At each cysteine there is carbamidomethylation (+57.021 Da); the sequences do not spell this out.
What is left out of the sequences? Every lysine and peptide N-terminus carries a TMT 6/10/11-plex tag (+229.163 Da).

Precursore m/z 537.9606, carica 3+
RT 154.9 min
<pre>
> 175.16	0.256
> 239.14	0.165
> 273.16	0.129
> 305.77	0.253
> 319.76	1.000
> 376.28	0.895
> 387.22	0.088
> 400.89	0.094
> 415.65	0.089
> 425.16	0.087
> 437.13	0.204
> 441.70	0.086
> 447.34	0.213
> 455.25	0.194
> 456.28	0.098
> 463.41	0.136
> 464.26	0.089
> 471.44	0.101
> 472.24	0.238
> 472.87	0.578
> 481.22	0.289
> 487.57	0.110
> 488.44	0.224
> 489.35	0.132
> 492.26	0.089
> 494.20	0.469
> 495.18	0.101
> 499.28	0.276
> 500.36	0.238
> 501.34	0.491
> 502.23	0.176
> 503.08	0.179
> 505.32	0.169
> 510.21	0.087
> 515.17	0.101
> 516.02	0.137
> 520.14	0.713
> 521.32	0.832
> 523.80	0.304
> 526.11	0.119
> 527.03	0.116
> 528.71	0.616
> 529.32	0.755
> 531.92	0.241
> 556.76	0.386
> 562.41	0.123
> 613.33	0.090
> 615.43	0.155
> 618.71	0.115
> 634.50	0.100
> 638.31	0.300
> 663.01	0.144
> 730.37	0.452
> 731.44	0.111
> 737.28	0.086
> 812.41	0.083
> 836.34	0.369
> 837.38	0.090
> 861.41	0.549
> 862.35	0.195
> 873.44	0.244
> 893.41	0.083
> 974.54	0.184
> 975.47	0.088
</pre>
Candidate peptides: {"DGVHLMDDIVIR": "99%"}
Chemical formula: C67[13C]4H119N18[15N]O21S; Monoisotopic mass: 1610.8653 Da; Precursor error: -3.3 ppm; Backbone bonds with an ion: 10 of 11; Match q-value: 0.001; Observed mass: 1610.860 Da
Fragment ions:
<pre>
> 175.16	0.256 = y1
> 239.14	0.165 = none
> 273.16	0.129 = none
> 305.77	0.253 = none
> 319.76	1.000 = b4(2+)
> 376.28	0.895 = b5(2+)
> 387.22	0.088 = y3
> 400.89	0.094 = none
> 415.65	0.089 = none
> 425.16	0.087 = none
> 437.13	0.204 = none
> 441.70	0.086 = b6(2+)
> 447.34	0.213 = none
> 455.25	0.194 = none
> 456.28	0.098 = none
> 463.41	0.136 = none
> 464.26	0.089 = none
> 471.44	0.101 = none
> 472.24	0.238 = none
> 472.87	0.578 = none
> 481.22	0.289 = none
> 487.57	0.110 = none
> 488.44	0.224 = none
> 489.35	0.132 = none
> 492.26	0.089 = none
> 494.20	0.469 = none
> 495.18	0.101 = none
> 499.28	0.276 = b7(2+)
> 500.36	0.238 = y4
> 501.34	0.491 = b3
> 502.23	0.176 = b3+i
> 503.08	0.179 = none
> 505.32	0.169 = none
> 510.21	0.087 = none
> 515.17	0.101 = none
> 516.02	0.137 = none
> 520.14	0.713 = none
> 521.32	0.832 = none
> 523.80	0.304 = none
> 526.11	0.119 = none
> 527.03	0.116 = none
> 528.71	0.616 = none
> 529.32	0.755 = none
> 531.92	0.241 = none
> 556.76	0.386 = b8(2+) or y9(2+)
> 562.41	0.123 = none
> 613.33	0.090 = b9(2+)
> 615.43	0.155 = y5
> 618.71	0.115 = none
> 634.50	0.100 = y11(2+)
> 638.31	0.300 = b4
> 663.01	0.144 = b10(2+)
> 730.37	0.452 = y6
> 731.44	0.111 = y6+i
> 737.28	0.086 = none
> 812.41	0.083 = none
> 836.34	0.369 = none
> 837.38	0.090 = none
> 861.41	0.549 = y7
> 862.35	0.195 = y7+i
> 873.44	0.244 = none
> 893.41	0.083 = none
> 974.54	0.184 = y8
> 975.47	0.088 = y8+i
</pre>

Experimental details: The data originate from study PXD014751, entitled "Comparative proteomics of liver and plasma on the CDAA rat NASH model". Sample from Rattus norvegicus. Experimental condition: strain: Han Wistar (RjHan:WI); time: 12 weeks on diet; diet: CDAA and CSAA animals mixed in one TMT plex. Proteolytic enzyme: trypsin. The instrument was Orbitrap Fusion Lumos, and the fragmentation method was CID. MS2 resolution: low (0.5 m/z tolerance).